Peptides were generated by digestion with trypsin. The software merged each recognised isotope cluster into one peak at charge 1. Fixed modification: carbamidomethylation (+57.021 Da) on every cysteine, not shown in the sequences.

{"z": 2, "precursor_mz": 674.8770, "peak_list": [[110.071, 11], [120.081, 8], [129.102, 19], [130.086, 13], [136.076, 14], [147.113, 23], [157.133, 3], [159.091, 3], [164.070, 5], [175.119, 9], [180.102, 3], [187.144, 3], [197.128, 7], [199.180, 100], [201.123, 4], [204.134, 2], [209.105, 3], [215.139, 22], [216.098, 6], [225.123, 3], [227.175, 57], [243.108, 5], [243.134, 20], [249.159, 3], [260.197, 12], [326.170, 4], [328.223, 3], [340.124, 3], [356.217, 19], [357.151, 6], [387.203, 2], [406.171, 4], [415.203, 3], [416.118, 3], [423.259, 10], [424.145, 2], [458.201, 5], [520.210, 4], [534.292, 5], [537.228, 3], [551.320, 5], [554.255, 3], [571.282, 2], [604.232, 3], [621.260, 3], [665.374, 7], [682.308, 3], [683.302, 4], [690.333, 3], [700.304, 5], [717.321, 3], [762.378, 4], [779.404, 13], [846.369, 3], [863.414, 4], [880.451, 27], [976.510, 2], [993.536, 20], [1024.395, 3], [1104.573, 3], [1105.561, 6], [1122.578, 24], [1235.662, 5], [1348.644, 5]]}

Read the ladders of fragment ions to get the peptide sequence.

The 2+ precursor at m/z 674.8770 corresponds to a neutral mass of 1347.739 Da.

Stepping through the y ions from the C-terminus, beginning from water plus a proton (19.018):
y1 147.113: +128.095 = K
y2 260.197: +113.084 = L/I
y3 423.259: +163.062 = Y
y4 551.320: +128.061 = Q
y6 779.404: +228.084 = tentatively M + P, or N + N, order unknown
y7 880.451: +101.047 = T
y8 993.536: +113.085 = L/I
y9 1122.578: +129.042 = E
y10 1235.662: +113.084 = L/I
Gap between the last y ion and the whole peptide (MH+): 113.08 = L/I

The b-ion series, read from the N-terminus, with a start of 1.007 (one proton):
b2 227.175: +226.168 = maybe L/I + L/I
b3 356.217: +129.042 = E

Putting the steps together: LLELT[228.084]QYLK. This is not a full sequence. L is written for L/I.

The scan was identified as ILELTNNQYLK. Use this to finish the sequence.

NN weighs 228.086, for the gap of 228.084.
Peptide mass: 1347.740 Da (calculated).

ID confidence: confident
Interpreted peaks: a2 (199.180) | b2 (227.175) | y7 (880.451) | y9 (1122.578) | y1 (147.113) | int(LT) (215.139) | int(LE) (243.134) | y8 (993.536) | b3 (356.217) | y1-H2O (129.102) | Y immonium (136.076) | y6 (779.404) | y1-NH3 (130.086) | y2 (260.197) | y3 (423.259) | int(LT-H2O) (197.128) | int(TN) (216.098) | int(NNQ) (357.151) | y9-NH3 (1105.561) | int(NQ) (243.108) | int(TNNQ) (458.201) | y10 (1235.662) | y4-NH3 (534.292) | y4 (551.320) | int(NQY) (406.171) | y6-NH3 (762.378) | int(LE-H2O) (225.123) | y9-H2O (1104.573) | int(LT-CO) (187.144) | a3 (328.223) | y8-NH3 (976.510)